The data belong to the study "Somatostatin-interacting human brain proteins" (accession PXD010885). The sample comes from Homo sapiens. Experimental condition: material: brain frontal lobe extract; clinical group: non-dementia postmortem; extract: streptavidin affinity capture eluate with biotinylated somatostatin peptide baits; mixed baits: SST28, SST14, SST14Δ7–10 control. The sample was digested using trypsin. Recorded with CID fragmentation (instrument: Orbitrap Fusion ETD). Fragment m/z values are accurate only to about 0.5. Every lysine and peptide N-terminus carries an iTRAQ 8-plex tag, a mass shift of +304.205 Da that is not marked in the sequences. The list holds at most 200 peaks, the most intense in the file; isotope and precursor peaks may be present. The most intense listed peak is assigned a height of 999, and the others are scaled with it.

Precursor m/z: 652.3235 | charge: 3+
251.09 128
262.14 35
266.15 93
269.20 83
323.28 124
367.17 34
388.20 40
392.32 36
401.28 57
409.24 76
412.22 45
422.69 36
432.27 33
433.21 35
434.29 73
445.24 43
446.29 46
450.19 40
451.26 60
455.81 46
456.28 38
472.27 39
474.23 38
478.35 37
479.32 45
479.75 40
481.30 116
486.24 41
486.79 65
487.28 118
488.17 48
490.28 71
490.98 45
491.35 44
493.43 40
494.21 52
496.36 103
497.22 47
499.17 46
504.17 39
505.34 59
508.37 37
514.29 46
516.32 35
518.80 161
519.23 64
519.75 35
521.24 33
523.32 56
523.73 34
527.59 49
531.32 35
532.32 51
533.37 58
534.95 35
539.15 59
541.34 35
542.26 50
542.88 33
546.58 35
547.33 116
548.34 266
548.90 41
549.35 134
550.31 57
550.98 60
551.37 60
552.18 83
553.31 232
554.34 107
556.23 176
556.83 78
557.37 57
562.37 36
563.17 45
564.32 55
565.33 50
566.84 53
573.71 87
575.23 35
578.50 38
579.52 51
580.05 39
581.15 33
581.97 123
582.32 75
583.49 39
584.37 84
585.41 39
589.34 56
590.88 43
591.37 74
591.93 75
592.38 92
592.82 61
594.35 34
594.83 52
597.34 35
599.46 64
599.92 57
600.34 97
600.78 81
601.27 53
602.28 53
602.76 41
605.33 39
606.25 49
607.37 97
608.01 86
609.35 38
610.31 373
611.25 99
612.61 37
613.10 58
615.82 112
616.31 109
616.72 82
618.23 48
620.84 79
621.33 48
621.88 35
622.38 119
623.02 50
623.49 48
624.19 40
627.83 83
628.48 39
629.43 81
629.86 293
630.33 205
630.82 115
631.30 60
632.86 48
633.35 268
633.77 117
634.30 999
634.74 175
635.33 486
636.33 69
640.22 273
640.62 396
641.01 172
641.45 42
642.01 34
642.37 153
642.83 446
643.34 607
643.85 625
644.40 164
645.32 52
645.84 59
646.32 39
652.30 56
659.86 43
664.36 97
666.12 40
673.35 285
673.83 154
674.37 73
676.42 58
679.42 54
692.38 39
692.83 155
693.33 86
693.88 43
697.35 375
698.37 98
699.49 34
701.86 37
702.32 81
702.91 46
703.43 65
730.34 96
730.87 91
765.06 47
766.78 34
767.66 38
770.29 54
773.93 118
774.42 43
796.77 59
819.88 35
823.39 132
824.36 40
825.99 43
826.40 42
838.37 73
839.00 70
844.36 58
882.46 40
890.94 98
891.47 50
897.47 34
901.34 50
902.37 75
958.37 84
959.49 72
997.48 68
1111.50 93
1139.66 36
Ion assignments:
m/z 262.14: y2
m/z 409.24: y3
m/z 496.36: y4
m/z 553.31: y5
m/z 610.31: y6
m/z 697.35: y7
m/z 958.37: y10
m/z 640.62: y13++
m/z 505.34: b2
m/z 562.37: b3
m/z 676.42: b5
m/z 823.39: b6
m/z 1111.50: b10
m/z 556.23: b10++
m/z 629.86: b11++
m/z 673.35: b12++
m/z 730.34: b14++
m/z 890.94: b17++
m/z 592.38: y6-H2O
m/z 487.28: b2-H2O
m/z 488.17: b2-H2O iso1
m/z 554.34: y5 iso1
m/z 611.25: y6 iso1
m/z 698.37: y7 iso1
m/z 824.36: b6 iso1
Match: SLGGGFSSGGFSGGSFSR, high
Modified residues: only the fixed ones
Formula: C78[13C]7H127N24[15N]O28
Mass error: -0.0 ppm
Explained intensity: 20%
Backbone bonds with an ion: 13 of 17
From protein: Keratin, type I cytoskeletal 10 (KRT10, P13645)
Protein positions: 42-59
Neutral mass: 1953.949 Da
Specificity: one end was not made by the enzyme